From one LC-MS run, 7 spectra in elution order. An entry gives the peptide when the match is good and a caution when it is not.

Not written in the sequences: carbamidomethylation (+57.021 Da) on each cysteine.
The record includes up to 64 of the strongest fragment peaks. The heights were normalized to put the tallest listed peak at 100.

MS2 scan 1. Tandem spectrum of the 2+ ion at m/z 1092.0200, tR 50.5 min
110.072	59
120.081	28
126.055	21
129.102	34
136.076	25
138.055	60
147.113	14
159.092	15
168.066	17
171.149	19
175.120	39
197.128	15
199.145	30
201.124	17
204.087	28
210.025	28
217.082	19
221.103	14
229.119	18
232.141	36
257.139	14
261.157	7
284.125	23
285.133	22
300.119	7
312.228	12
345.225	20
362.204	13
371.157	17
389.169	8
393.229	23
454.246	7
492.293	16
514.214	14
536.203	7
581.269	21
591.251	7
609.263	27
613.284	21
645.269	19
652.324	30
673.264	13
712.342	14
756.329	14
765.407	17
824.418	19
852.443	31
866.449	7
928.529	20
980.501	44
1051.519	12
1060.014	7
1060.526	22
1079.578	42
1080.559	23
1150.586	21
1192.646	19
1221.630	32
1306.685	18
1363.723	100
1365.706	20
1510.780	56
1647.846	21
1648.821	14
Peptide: TDTAM[+15.9949]HFGNLVQSICFLGR - 0.99
PTMs: oxidation on M5; Cleavages seen: 16 of 18; Protein match: Inactive serine protease 54 (PRSS54, Q6PEW0)
Assignments:
110.072	59	immonium H
120.081	28	immonium F
126.055	21	?
129.102	34	?
136.076	25	?
138.055	60	?
147.113	14	?
159.092	15	?
168.066	17	?
171.149	19	?
175.120	39	y1
197.128	15	?
199.145	30	?
201.124	17	int. SI
204.087	28	?
210.025	28	?
217.082	19	b2
221.103	14	?
229.119	18	?
232.141	36	y2
257.139	14	int. HF-CO
261.157	7	?
284.125	23	?
285.133	22	int. HF
300.119	7	b3-H2O
312.228	12	?
345.225	20	y3
362.204	13	?
371.157	17	b4-H2O
389.169	8	b4
393.229	23	?
454.246	7	?
492.293	16	y4
514.214	14	?
536.203	7	b5
581.269	21	?
591.251	7	?
609.263	27	b6-CH4SO
613.284	21	?
645.269	19	a6
652.324	30	y5
673.264	13	b6
712.342	14	?
756.329	14	b7-CH4SO
765.407	17	y6
824.418	19	y14++
852.443	31	y7
866.449	7	?
928.529	20	?
980.501	44	y8
1051.519	12	?
1060.014	7	?
1060.526	22	?
1079.578	42	y9
1080.559	23	?
1150.586	21	?
1192.646	19	y10
1221.630	32	?
1306.685	18	y11
1363.723	100	y12
1365.706	20	?
1510.780	56	y13
1647.846	21	y14
1648.821	14	?

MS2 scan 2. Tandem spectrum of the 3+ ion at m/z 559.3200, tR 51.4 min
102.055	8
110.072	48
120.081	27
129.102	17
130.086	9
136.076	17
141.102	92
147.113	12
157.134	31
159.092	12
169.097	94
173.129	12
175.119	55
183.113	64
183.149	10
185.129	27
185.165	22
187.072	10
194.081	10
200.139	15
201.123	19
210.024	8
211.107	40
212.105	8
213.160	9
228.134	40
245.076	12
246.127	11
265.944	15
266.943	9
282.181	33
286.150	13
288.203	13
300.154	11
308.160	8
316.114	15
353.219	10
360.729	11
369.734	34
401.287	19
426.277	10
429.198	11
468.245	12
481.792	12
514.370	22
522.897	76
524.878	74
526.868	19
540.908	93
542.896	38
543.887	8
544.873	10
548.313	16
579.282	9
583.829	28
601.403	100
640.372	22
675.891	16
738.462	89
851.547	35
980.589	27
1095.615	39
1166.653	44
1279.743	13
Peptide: LNPALADELHSLLIR isolated at M+1 - 0.85
PTMs: none; Cleavages seen: 13 of 14; Protein match: LRP2-binding protein (LRP2BP, Q9P2M1)
Assignments:
102.055	8	immonium E
110.072	48	immonium H
120.081	27	?
129.102	17	?
130.086	9	?
136.076	17	?
141.102	92	int. PA-CO
147.113	12	?
157.134	31	int. AL-CO
159.092	12	?
169.097	94	int. PA
173.129	12	int. SL-CO
175.119	55	y1
183.113	64	int. SL-H2O
183.149	10	?
185.129	27	int. AL
185.165	22	?
187.072	10	int. AD
194.081	10	?
200.139	15	a2
201.123	19	int. SL
210.024	8	?
211.107	40	b2-NH3
212.105	8	int. NP
213.160	9	?
228.134	40	b2
245.076	12	int. DE
246.127	11	?
265.944	15	?
266.943	9	?
282.181	33	int. PAL
286.150	13	?
288.203	13	y2
300.154	11	int. LAD
308.160	8	b3-NH3
316.114	15	int. ADE
353.219	10	int. PALA
360.729	11	y6-H2O++
369.734	34	y6++
401.287	19	y3
426.277	10	y7++
429.198	11	int. LADE
468.245	12	int. PALAD
481.792	12	y8-H2O++
514.370	22	y4
522.897	76	?
524.878	74	?
526.868	19	?
540.908	93	?
542.896	38	?
543.887	8	?
544.873	10	?
548.313	16	y9++
579.282	9	?
583.829	28	y10++
601.403	100	y5
640.372	22	y11++
675.891	16	y12++
738.462	89	y6
851.547	35	y7
980.589	27	y8
1095.615	39	y9
1166.653	44	y10
1279.743	13	y11

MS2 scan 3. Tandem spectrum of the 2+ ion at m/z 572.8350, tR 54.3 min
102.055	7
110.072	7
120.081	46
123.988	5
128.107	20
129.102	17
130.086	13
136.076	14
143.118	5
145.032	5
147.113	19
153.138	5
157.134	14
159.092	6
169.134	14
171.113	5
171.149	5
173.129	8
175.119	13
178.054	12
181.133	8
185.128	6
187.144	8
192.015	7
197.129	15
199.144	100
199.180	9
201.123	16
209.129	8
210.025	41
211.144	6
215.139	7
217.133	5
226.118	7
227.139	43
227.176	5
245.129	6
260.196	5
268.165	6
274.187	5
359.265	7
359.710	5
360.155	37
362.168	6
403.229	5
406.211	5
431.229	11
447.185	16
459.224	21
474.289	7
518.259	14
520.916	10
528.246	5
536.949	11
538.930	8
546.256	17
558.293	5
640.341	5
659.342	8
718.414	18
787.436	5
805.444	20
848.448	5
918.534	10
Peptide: [+42.0106]-ALISPFDVIK - 0.99
PTMs: acetylation on the N-terminus; Cleavages seen: 7 of 9; Protein match: Mitochondrial thiamine pyrophosphate carrier (SLC25A19, Q9HC21)
Assignments:
102.055	7	?
110.072	7	?
120.081	46	immonium F
123.988	5	?
128.107	20	?
129.102	17	y1-H2O
130.086	13	y1-NH3
136.076	14	?
143.118	5	?
145.032	5	?
147.113	19	y1
153.138	5	?
157.134	14	?
159.092	6	?
169.134	14	?
171.113	5	?
171.149	5	?
173.129	8	?
175.119	13	?
178.054	12	?
181.133	8	?
185.128	6	?
187.144	8	?
192.015	7	?
197.129	15	?
199.144	100	a2
199.180	9	?
201.123	16	?
209.129	8	b2-H2O
210.025	41	?
211.144	6	?
215.139	7	?
217.133	5	?
226.118	7	?
227.139	43	b2
227.176	5	?
245.129	6	?
260.196	5	y2
268.165	6	?
274.187	5	?
359.265	7	y3
359.710	5	y6++
360.155	37	int. PFD
362.168	6	?
403.229	5	y7++
406.211	5	?
431.229	11	?
447.185	16	int. SPFD
459.224	21	int. PFDV
474.289	7	y4
518.259	14	?
520.916	10	?
528.246	5	?
536.949	11	?
538.930	8	?
546.256	17	?
558.293	5	?
640.341	5	?
659.342	8	?
718.414	18	y6
787.436	5	y7-H2O
805.444	20	y7
848.448	5	?
918.534	10	y8

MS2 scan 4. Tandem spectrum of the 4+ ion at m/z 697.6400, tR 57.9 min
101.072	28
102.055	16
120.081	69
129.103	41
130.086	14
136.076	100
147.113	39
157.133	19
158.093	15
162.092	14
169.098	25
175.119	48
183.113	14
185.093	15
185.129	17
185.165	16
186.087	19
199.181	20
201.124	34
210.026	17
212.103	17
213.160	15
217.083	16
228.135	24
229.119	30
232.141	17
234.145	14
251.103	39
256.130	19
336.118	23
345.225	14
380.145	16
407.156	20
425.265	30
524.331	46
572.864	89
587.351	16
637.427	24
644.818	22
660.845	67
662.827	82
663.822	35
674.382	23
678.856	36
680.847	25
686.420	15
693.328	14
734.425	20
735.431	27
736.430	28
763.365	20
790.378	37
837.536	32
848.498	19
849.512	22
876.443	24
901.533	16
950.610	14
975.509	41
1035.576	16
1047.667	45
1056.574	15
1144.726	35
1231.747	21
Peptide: DYGALKDIVINAN[+0.9840]PASPPLSLLVLHR - 0.60; DYGALKDIVIN[+0.9840]ANPASPPLSLLVLHR - 0.35
Protein match: Aminoacyl tRNA synthase complex-interacting multifunctional protein 2 (AIMP2, Q13155)
Assignments (top candidate):
101.072	28	?
102.055	16	?
120.081	69	?
129.103	41	?
130.086	14	?
136.076	100	immonium Y
147.113	39	?
157.133	19	?
158.093	15	y1-NH3
162.092	14	?
169.098	25	?
175.119	48	y1
183.113	14	?
185.093	15	?
185.129	17	?
185.165	16	?
186.087	19	?
199.181	20	?
201.124	34	?
210.026	17	?
212.103	17	?
213.160	15	?
217.083	16	?
228.135	24	?
229.119	30	?
232.141	17	?
234.145	14	?
251.103	39	a2
256.130	19	int. PAS
336.118	23	b3
345.225	14	?
380.145	16	?
407.156	20	b4
425.265	30	y3
524.331	46	y4
572.864	89	y10++
587.351	16	?
637.427	24	y5
644.818	22	?
660.845	67	?
662.827	82	?
663.822	35	?
674.382	23	?
678.856	36	?
680.847	25	?
686.420	15	?
693.328	14	?
734.425	20	?
735.431	27	?
736.430	28	?
763.365	20	b7
790.378	37	?
837.536	32	y7
848.498	19	?
849.512	22	?
876.443	24	b8
901.533	16	?
950.610	14	y8
975.509	41	b9
1035.576	16	?
1047.667	45	y9
1056.574	15	?
1144.726	35	y10
1231.747	21	y11

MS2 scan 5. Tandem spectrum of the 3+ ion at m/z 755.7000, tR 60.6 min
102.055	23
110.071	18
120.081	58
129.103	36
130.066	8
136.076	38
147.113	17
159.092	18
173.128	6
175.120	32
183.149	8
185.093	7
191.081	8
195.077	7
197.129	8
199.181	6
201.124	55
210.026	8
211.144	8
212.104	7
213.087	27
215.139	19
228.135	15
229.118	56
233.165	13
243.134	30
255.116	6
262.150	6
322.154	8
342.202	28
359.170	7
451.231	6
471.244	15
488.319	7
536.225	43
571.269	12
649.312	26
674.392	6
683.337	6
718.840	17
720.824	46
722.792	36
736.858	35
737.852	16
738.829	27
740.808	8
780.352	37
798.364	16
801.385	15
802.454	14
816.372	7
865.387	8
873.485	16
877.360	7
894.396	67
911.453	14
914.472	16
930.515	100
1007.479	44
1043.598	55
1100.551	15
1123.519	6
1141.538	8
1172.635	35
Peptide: [+42.0106]-TSNKIDDIETVINMLCNSR - 0.90
PTMs: acetylation on the N-terminus; Cleavages seen: 8 of 18; Protein match: Sperm equatorial segment protein 1 (SPESP1, Q6UW49)
Assignments:
102.055	23	immonium E
110.071	18	?
120.081	58	?
129.103	36	?
130.066	8	?
136.076	38	?
147.113	17	?
159.092	18	?
173.128	6	?
175.120	32	y1
183.149	8	?
185.093	7	?
191.081	8	?
195.077	7	?
197.129	8	?
199.181	6	?
201.124	55	?
210.026	8	?
211.144	8	?
212.104	7	?
213.087	27	b2-H2O
215.139	19	?
228.135	15	?
229.118	56	?
233.165	13	?
243.134	30	?
255.116	6	?
262.150	6	y2
322.154	8	?
342.202	28	?
359.170	7	y3-NH3
451.231	6	?
471.244	15	?
488.319	7	?
536.225	43	y4
571.269	12	b10-H2O++
649.312	26	y5
674.392	6	?
683.337	6	b6-H2O
718.840	17	?
720.824	46	?
722.792	36	?
736.858	35	?
737.852	16	?
738.829	27	?
740.808	8	?
780.352	37	y6
798.364	16	b7-H2O
801.385	15	?
802.454	14	?
816.372	7	b7
865.387	8	?
873.485	16	?
877.360	7	y7-NH3
894.396	67	y7
911.453	14	b8-H2O
914.472	16	?
930.515	100	?
1007.479	44	y8
1043.598	55	?
1100.551	15	?
1123.519	6	?
1141.538	8	b10-H2O
1172.635	35	?

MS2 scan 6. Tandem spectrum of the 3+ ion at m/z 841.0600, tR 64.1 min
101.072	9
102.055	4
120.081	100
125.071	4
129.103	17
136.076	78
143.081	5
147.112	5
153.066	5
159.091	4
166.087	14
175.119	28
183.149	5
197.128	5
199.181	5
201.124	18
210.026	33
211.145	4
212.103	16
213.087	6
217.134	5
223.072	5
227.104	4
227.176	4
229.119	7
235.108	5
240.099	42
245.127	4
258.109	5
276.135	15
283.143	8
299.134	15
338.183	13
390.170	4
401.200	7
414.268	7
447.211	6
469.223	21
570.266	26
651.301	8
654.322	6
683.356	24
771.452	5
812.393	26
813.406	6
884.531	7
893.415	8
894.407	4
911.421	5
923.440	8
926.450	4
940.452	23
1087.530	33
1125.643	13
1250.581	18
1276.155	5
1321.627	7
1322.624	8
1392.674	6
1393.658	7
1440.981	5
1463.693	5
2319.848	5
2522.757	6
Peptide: [+42.0106]-TNPSNINQFAAAYFQELTMYR - 0.90
PTMs: acetylation on the N-terminus; Cleavages seen: 14 of 20; Protein match: Calcium-binding tyrosine phosphorylation-regulated protein (CABYR, O75952)
Assignments:
101.072	9	immonium Q
102.055	4	immonium E
120.081	100	immonium F
125.071	4	?
129.103	17	?
136.076	78	immonium Y
143.081	5	int. AA
147.112	5	?
153.066	5	?
159.091	4	?
166.087	14	?
175.119	28	y1
183.149	5	?
197.128	5	?
199.181	5	?
201.124	18	?
210.026	33	?
211.145	4	?
212.103	16	int. NP
213.087	6	?
217.134	5	?
223.072	5	?
227.104	4	?
227.176	4	?
229.119	7	?
235.108	5	int. AY
240.099	42	b2-H2O
245.127	4	?
258.109	5	b2
276.135	15	int. QF
283.143	8	?
299.134	15	int. NPS
338.183	13	y2
390.170	4	?
401.200	7	?
414.268	7	?
447.211	6	?
469.223	21	y3
570.266	26	y4
651.301	8	b6-H2O
654.322	6	int. PSNINQ
683.356	24	y5
771.452	5	?
812.393	26	y6
813.406	6	?
884.531	7	?
893.415	8	b8-H2O
894.407	4	b8-NH3
911.421	5	b8
923.440	8	y7-NH3
926.450	4	?
940.452	23	y7
1087.530	33	y8
1125.643	13	?
1250.581	18	y9
1276.155	5	?
1321.627	7	y10
1322.624	8	y10 isotope
1392.674	6	y11
1393.658	7	?
1440.981	5	?
1463.693	5	y12
2319.848	5	?
2522.757	6	?

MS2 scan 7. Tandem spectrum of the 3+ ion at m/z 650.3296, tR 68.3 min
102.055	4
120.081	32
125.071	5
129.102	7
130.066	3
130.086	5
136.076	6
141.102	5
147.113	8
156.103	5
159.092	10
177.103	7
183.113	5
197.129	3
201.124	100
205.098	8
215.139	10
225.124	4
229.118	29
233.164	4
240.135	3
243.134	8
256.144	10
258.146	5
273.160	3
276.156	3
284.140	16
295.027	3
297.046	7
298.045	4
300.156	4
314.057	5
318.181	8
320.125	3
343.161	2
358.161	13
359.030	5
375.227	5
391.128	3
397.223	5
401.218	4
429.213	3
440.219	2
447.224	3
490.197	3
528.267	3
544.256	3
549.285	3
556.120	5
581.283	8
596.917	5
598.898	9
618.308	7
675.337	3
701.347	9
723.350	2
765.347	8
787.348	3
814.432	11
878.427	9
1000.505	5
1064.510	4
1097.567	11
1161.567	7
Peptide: DIEIGFLPWLM[+15.9949]NEVEK - 0.99
PTMs: oxidation on M11; Cleavages seen: 12 of 15; Protein match: Radial spoke head protein 3 homolog (RSPH3, Q86UC2)
Assignments:
102.055	4	immonium E
120.081	32	immonium F
125.071	5	?
129.102	7	y1-H2O
130.066	3	y2-NH3++
130.086	5	y1-NH3
136.076	6	?
141.102	5	?
147.113	8	y1
156.103	5	?
159.092	10	immonium W
177.103	7	int. GF-CO
183.113	5	?
197.129	3	?
201.124	100	a2
205.098	8	int. GF
215.139	10	int. IE-CO
225.124	4	int. IE-H2O
229.118	29	b2
233.164	4	?
240.135	3	?
243.134	8	int. IE
256.144	10	int. PW-CO
258.146	5	y2-H2O
273.160	3	?
276.156	3	y2
284.140	16	int. PW
295.027	3	?
297.046	7	?
298.045	4	?
300.156	4	int. EIG
314.057	5	?
318.181	8	int. IGF
320.125	3	?
343.161	2	int. NEV
358.161	13	b3
359.030	5	?
375.227	5	y3
391.128	3	int. M[+15.9949]NE
397.223	5	int. LPW
401.218	4	?
429.213	3	?
440.219	2	?
447.224	3	int. EIGF
490.197	3	int. M[+15.9949]NEV
528.267	3	b5
544.256	3	int. PWLM[+15.9949]
549.285	3	y9-CH4SO++
556.120	5	?
581.283	8	y9++
596.917	5	?
598.898	9	?
618.308	7	y5
675.337	3	b6
701.347	9	y6-CH4SO
723.350	2	?
765.347	8	y6
787.348	3	int. PWLM[+15.9949]NE
814.432	11	y7-CH4SO
878.427	9	y7
1000.505	5	y8-CH4SO
1064.510	4	y8
1097.567	11	y9-CH4SO
1161.567	7	y9

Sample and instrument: The sample material stems from Homo sapiens. Conditions of this sample: material: ejaculated spermatozoa. Digestion of the proteins employed trypsin. The experiment used HCD for fragmentation.